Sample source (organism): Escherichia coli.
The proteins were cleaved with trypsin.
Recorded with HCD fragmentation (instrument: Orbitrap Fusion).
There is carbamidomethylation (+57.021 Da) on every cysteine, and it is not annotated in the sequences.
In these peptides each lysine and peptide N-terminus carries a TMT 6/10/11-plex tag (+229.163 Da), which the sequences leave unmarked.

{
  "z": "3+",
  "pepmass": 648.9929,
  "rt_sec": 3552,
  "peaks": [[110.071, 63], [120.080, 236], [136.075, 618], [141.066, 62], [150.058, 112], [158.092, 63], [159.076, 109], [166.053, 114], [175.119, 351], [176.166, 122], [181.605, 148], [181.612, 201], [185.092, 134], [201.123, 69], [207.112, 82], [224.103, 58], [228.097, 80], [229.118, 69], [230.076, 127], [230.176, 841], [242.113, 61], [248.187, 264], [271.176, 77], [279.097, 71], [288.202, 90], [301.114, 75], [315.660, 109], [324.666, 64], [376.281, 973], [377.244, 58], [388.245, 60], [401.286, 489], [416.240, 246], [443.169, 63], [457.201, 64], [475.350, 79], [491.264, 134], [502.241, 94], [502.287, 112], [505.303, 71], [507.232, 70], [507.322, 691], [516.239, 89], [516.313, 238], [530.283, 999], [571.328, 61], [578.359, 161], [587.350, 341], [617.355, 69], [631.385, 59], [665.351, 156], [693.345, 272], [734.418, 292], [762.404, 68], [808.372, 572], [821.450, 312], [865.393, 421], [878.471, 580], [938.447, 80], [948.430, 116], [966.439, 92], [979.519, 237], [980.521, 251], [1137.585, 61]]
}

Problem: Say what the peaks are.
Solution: 120.080 is imm(F) | 136.075 is imm(Y) | 141.066 is int. GT-H2O | 158.092 is y1-NH3+ | 159.076 is int. GT | 175.119 is y1+ | 201.123 is int. DL-CO | 229.118 is int. DL | 271.176 is y2-NH3+ | 279.097 is int. YD | 288.202 is y2+ | 401.286 is y3+ | 516.313 is y4+ | 587.350 is y5+ | 693.345 is b4+ | 734.418 is y6+ | 808.372 is b5+ | 821.450 is y7+ | 865.393 is b6+ | 878.471 is y8+ | 948.430 is b7-H2O+ | 966.439 is b7+ | 979.519 is y9+ | 980.521 is y9+ iso1 | 1137.585 is y11+

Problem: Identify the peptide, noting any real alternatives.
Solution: GENYDGTTGSFADLLR (confidence 0.99)